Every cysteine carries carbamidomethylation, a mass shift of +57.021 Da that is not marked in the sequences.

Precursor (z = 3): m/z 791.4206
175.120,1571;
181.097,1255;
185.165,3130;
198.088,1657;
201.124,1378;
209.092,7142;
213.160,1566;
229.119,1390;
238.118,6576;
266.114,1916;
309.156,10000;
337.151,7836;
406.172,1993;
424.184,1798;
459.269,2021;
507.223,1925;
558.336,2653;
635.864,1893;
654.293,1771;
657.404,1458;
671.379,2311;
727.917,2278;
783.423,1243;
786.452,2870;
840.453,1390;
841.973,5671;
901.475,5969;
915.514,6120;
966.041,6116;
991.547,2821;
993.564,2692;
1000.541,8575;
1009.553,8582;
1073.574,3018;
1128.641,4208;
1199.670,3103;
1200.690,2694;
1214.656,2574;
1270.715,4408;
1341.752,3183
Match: EPGASTFVELAAAKVDEVVLNGR [firm, 99%]
Molecular formula: C104H170N28O35 | Calculated mass: 2371.2383 Da | Precursor mass error: +0.7 ppm | Explained intensity: 73% | Cleavages seen: 17 of 22 | Protein: Aminopeptidase N (FRAAL1858, Q0RPM3) | Location: 47-69 | Organism: Frankia alni | Measured neutral mass: 2371.240 Da | Residues the ladder does not order: E1-P2, G3-A4, V8-E9, L20-G22
Annotated peaks: 1009.55 -> y19++ | 1000.54 -> y9 | 337.15 -> b4-H2O | 209.09 -> b2-H2O | 915.51 -> y17++ | 966.04 -> y18++ | 901.48 -> y8 | 841.97 -> y16++ | 1270.72 -> y12 | 1128.64 -> y10 | 1341.75 -> y13 | 185.17 -> int VL-CO | 1199.67 -> y11 | 1073.57 -> y21++ | 786.45 -> y7 | 558.34 -> y5 | 671.38 -> y13++ | 727.92 -> y14++ | 459.27 -> y4 | 266.11 -> b3-H2O | 635.86 -> y12++ | 424.18 -> b5-H2O | 175.12 -> y1 | 213.16 -> int VL | 657.40 -> y6 | 229.12 -> int VE | 201.12 -> int VE-CO | 783.42 -> y15-H2O++

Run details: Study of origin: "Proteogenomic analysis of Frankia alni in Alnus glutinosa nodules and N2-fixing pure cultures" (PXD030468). Species sampled: Frankia alni. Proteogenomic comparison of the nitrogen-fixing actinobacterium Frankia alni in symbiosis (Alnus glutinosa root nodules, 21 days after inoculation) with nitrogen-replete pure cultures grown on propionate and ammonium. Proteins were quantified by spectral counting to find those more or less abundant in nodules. Enzyme used for proteolysis: trypsin. The measurements were made on Q Exactive HF.